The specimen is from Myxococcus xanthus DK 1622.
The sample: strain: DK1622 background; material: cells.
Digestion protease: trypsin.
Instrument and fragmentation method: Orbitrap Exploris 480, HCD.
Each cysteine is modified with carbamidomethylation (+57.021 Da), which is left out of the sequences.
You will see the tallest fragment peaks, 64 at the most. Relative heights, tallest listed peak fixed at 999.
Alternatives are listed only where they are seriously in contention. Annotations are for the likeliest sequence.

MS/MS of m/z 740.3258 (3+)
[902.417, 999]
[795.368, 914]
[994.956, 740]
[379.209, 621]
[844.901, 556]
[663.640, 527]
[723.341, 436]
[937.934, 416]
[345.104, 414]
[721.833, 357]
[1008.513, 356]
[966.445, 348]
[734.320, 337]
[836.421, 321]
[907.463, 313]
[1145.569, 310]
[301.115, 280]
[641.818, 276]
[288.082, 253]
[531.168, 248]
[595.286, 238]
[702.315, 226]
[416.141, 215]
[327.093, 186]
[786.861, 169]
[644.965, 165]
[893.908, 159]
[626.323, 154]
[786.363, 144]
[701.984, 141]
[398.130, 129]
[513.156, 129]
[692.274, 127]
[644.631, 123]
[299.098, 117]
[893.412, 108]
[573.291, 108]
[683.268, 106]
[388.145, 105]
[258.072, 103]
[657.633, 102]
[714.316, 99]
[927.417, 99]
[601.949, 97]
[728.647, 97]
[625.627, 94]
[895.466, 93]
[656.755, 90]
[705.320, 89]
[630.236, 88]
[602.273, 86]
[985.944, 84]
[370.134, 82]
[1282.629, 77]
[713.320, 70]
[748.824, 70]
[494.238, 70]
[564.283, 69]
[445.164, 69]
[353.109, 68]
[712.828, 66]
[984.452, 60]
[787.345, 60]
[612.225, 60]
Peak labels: b3 288.082, int. DGGA 301.115, b4-H2O 327.093, b4 345.104, y3 379.209, a5 388.145, b5-H2O 398.130, b5 416.141, int. FCH 445.164, y4 494.238, b6-H2O 513.156, b6 531.168, y10-H2O++ 564.283, y10++ 573.291, y5 595.286, b7-H2O 612.225, b7 630.236, y11++ 641.818, y17+++ 644.631, y17+++ M+1 644.965, b12++ 656.755, y18+++ 663.640, b13-H2O++ 683.268, b13++ 692.274, y19+++ 701.984, y19+++ M+1 702.315, y12-H2O++ 712.828, y12-NH3++ 713.320, y12++ 721.833, y6 723.341, prec-H2O+++ 734.320, y13-H2O++ 786.363, y13-NH3++ 786.861, y13++ 795.368, y7 836.421, y14++ 844.901, y15-H2O++ 893.412, y15-NH3++ 893.908, y15++ 902.417, y8 907.463, y16++ 937.934, y17++ 966.445, y18-H2O++ 985.944, y18++ 994.956, y9 1008.513, y10 1145.569, y11 1282.629
Top hit: DDGGADVFCHHTAIQTDGFR
Confidence: 99%
Modified residues: only the fixed ones
Chemical formula: C93H135N29O33S
Calculated mass: 2217.9498 Da
Precursor mass error: +2.6 ppm
Explained intensity: 89%
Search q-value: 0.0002
Taxon: Myxococcus xanthus
Residues the ladder does not order: G18-R20